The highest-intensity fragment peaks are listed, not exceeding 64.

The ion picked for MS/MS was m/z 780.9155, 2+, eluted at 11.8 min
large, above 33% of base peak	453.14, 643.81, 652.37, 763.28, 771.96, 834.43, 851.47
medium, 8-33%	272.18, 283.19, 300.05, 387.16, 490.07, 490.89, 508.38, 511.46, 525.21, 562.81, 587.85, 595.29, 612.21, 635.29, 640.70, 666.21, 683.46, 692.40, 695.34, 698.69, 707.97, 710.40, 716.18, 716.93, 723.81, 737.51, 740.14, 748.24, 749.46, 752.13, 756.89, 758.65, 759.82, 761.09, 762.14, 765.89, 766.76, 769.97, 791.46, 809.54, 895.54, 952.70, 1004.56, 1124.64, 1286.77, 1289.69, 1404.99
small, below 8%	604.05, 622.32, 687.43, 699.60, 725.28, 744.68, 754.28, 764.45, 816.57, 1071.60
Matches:
  [Acetyl]-SQPGQK[Acetyl]PAASPRPR | 99%
Modifications: acetylation on the N-terminus and acetylation on K6
Molecular formula: C66H109N23O21
Theoretical neutral mass: 1559.8168 Da
Mass error: -0.3 ppm
Share of listed intensity explained: 43%
Bond coverage: 9 of 13
Fragment matches: y2+ = 272.18, y4-NH3+ = 508.38, y9++ = 511.46, y4+ = 525.21, y11++ = 604.05, y5+ = 612.21, y12++ = 652.37, y6+ = 683.46, b6-H2O+ = 692.40, b6+ = 710.40, y7-NH3+ = 737.51, y7+ = 754.28, precursor-H2O++ = 771.96, y8-NH3+ = 834.43, y8+ = 851.47, y9-NH3+ = 1004.56, y12-NH3+ = 1286.77, b12+ = 1289.69

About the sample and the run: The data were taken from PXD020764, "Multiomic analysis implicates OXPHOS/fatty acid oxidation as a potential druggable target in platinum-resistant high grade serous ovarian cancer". The sample was sourced from Homo sapiens. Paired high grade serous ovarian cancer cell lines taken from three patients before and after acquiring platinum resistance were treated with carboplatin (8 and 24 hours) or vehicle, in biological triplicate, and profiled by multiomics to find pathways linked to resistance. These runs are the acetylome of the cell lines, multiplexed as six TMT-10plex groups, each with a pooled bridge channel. Conditions of this sample: material: cells; health: high grade serous ovarian cancer; extract: acetyl-lysine peptide enrichment (acetylome); multiplexed conditions: cell line pairs (platinum-sensitive and resistant), carboplatin 8 h, 24 h or vehicle, plus bridge channel. The sample was digested using trypsin. Spectra from Orbitrap Fusion, fragmentation method CID. Low-resolution MS/MS; allow 0.5 m/z on fragment masses.